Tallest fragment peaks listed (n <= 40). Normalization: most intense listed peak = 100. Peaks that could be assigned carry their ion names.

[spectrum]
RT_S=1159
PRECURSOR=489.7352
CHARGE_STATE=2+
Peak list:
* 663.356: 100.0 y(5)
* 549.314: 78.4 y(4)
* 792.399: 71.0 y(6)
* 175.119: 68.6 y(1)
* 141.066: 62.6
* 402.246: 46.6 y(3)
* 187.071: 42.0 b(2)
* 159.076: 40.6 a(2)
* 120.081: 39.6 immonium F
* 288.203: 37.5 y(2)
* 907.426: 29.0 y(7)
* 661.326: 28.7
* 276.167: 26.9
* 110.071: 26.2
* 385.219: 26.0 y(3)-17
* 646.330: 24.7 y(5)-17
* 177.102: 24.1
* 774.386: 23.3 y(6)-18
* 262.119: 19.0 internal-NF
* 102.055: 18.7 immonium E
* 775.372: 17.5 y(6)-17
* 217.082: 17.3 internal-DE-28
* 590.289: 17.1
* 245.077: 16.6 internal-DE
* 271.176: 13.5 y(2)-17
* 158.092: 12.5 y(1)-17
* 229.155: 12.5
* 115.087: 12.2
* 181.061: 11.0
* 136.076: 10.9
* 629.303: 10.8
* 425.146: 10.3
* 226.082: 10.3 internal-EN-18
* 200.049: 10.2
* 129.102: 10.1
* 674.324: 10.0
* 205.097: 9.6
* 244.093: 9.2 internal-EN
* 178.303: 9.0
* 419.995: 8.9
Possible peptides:
1. ADENFNLR: 99%
Mods: none
Molecular formula: C41H63N13O15
Matched intensity: 71%
Bonds covered: 7 of 7
Observed mass: 977.456 Da
Stretches of unproven order: none

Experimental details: The material is from Scylla paramamosain. Enzyme: trypsin. For these measurements the instrument was Orbitrap Fusion Lumos and fragmentation was done by HCD.